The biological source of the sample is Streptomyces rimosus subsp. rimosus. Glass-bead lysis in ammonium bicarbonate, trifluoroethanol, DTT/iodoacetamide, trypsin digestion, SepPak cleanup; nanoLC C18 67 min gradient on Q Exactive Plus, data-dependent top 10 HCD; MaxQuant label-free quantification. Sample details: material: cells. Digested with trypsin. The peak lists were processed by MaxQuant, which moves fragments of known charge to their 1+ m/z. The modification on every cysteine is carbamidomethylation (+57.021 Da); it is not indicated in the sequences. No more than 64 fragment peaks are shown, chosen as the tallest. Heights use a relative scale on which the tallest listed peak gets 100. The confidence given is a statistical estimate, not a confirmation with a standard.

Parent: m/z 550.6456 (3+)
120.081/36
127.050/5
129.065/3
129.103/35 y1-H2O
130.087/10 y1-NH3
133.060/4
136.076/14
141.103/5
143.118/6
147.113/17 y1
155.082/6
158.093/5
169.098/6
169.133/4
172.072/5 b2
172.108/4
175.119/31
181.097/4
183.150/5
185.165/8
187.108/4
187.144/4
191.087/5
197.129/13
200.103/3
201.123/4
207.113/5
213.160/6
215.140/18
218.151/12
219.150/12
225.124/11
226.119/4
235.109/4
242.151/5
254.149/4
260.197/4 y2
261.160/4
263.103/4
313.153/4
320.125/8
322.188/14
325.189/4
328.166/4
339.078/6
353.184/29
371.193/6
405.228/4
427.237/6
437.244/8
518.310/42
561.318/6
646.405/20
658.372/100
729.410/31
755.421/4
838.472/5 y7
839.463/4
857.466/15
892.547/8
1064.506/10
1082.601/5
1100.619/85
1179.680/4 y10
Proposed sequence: GNSVIVIEHNLDVIK
Match confidence: 90%
Other contenders: -
Modified residues: none | Intensity explained: 10% | Backbone bonds with an ion: 5 of 14 | Organism: Streptomyces rimosus